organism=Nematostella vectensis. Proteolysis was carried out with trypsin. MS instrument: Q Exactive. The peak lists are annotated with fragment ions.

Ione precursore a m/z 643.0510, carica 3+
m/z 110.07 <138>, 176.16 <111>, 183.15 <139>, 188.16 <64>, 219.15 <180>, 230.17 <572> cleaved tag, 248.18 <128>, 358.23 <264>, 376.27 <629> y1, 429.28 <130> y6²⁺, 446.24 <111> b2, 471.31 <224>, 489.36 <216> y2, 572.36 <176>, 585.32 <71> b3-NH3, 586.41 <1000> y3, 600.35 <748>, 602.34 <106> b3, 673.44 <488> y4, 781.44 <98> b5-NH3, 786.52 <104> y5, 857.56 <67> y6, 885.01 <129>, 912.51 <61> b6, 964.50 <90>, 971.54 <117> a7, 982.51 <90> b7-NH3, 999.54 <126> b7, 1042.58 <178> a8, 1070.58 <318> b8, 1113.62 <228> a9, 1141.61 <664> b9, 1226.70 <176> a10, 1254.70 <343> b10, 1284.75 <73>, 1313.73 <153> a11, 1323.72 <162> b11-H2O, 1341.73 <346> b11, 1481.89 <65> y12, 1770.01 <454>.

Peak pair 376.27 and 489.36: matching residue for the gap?
Gap 113.09: leucine or isoleucine (L/I), residue mass 113.08.

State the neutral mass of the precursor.
By the relation M = (m/z − 1.00728) × 3, M is 1926.131 Da.

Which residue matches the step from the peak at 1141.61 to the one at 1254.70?
The observed gap, 113.09, agrees with the residue mass of leucine or isoleucine (L/I), 113.08.

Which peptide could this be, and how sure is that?
(tmt)-TDRPVNSAALSPIK(tmt) (99%)

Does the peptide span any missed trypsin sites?
No, none.

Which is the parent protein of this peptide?
Eukaryotic translation initiation factor 3 subunit I (v1g239264, A7RM20), residues 224 to 237.

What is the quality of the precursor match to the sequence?
m/z calculated: 643.0507. Resulting error: +0.4 ppm.